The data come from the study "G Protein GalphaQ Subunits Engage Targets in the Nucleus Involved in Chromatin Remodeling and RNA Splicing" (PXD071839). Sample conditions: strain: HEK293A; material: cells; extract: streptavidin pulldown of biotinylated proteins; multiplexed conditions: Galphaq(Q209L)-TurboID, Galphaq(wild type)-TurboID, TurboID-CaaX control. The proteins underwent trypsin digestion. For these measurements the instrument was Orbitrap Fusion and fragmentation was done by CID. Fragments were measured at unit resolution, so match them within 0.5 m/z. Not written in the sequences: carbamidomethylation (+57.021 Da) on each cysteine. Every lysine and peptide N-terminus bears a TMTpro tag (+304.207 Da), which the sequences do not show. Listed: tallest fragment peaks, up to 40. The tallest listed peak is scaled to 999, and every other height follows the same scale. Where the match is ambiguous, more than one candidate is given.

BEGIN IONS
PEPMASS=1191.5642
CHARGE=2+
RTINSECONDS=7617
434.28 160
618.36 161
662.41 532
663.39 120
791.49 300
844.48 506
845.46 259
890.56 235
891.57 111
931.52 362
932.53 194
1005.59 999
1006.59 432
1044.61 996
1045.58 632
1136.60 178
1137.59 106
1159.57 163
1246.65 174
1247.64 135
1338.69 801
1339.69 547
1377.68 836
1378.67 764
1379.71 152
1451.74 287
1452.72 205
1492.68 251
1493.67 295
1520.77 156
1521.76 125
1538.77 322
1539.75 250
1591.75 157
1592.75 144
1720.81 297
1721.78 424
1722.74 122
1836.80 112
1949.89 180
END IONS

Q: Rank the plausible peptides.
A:
- ELDEVDMSDLSPEEQWR, probability 0.99

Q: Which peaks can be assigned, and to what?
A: y4 (618.36), y6 (844.48), y7 (931.52), y8 (1044.61), y9 (1159.57), y10 (1246.65), y11 (1377.68), y12 (1492.68), y13 (1591.75), y14 (1720.81), b1 (434.28), b3 (662.41), b4 (791.49), b5 (890.56), b6 (1005.59), b7 (1136.60), b9 (1338.69), b10 (1451.74), b11 (1538.77), b11-H2O (1520.77), b3 M+1 (663.39), y6 M+1 (845.46), b5 M+1 (891.57), y7 M+1 (932.53), b6 M+1 (1006.59), y8 M+1 (1045.58), b7 M+1 (1137.59), y10 M+1 (1247.64), b9 M+1 (1339.69), y11 M+1 (1378.67), b10 M+1 (1452.72), b11-H2O M+1 (1521.76), b11 M+1 (1539.75), y13 M+1 (1592.75)

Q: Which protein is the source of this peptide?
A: E3 ubiquitin ligase RNF121 (RNF121, Q9H920), residues 18 to 34.

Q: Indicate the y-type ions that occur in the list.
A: y4, y6, y7, y8, y9, y10, y11, y12, y13 and y14.